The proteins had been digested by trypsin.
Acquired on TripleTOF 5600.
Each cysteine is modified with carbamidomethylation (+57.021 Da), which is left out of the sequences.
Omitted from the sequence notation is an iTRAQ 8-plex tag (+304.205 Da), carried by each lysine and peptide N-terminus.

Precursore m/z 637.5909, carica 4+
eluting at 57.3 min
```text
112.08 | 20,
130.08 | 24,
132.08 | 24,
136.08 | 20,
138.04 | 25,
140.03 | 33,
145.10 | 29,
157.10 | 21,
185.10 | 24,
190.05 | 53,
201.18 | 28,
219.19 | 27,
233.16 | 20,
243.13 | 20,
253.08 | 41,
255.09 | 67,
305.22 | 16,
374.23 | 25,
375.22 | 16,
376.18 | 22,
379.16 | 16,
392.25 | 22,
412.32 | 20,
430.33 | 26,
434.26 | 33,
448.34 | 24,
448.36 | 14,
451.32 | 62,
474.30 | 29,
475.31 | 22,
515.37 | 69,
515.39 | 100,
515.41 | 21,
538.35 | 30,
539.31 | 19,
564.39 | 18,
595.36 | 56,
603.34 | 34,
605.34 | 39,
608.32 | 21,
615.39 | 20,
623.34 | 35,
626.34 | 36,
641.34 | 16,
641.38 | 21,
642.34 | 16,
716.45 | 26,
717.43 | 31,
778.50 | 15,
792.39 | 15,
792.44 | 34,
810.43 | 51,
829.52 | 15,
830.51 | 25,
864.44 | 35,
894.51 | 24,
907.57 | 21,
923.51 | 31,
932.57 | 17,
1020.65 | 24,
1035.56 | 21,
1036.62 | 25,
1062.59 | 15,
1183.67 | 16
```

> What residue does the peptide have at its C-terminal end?
It is lysine (K).

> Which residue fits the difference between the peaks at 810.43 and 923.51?
The peaks are 113.08 apart, matching leucine or isoleucine (L/I) with residue mass 113.08.

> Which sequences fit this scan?
  SFSPSIIFIDEIDAIGSK - 99%

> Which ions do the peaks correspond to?
* 392.25 = b1
* 451.32 = y1
* 538.35 = y2
* 539.31 = b2
* 595.36 = y3
* 608.32 = b3-H2O
* 626.34 = b3
* 810.43 = b5
* 894.51 = y6
* 923.51 = b6
* 1183.67 = b8

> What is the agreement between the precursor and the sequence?
The calculated value is m/z 637.6096, and the resulting error is -29.3 ppm.